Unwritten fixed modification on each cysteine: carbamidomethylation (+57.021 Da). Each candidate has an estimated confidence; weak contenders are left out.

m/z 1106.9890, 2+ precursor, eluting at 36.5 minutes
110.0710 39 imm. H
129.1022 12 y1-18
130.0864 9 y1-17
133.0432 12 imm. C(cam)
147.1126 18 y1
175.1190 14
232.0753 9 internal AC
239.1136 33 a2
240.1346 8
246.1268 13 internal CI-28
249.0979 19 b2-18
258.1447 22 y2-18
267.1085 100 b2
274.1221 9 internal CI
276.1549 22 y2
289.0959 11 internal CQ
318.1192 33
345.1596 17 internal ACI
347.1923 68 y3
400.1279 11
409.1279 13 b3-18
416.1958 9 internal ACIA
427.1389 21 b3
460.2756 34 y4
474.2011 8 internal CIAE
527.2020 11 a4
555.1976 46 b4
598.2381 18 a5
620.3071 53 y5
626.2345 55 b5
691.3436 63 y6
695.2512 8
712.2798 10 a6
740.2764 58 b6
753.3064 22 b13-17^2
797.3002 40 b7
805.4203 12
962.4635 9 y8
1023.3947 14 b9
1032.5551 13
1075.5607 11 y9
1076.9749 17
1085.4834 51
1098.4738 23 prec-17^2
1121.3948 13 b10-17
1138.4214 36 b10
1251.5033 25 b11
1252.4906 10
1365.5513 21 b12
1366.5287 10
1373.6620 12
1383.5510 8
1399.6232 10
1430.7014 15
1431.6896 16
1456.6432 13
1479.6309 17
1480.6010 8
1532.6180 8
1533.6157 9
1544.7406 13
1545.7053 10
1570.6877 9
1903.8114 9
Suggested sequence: HECQANGPEDLNR[Deamidated]ACIAEK (99%)
Modified residues: citrullination on R13; Chemical formula: C88H141N29O34S2; Theoretical neutral mass: 2211.9637 Da; Source protein: Destrin (DSTN, P60981); Residues: 133-151; Protein's organism: Homo sapiens

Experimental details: The sample under study is from Homo sapiens. Conditions of this sample: clinical group: histologically normal; time: adult; material: spinal cord; extract: basic reversed-phase peptide fractionation; method: basic reversed-phase fractionation, LTQ Orbitrap Elite; fraction: 15. The peptides come from proteins digested with trypsin. MS2 fragmentation method: HCD.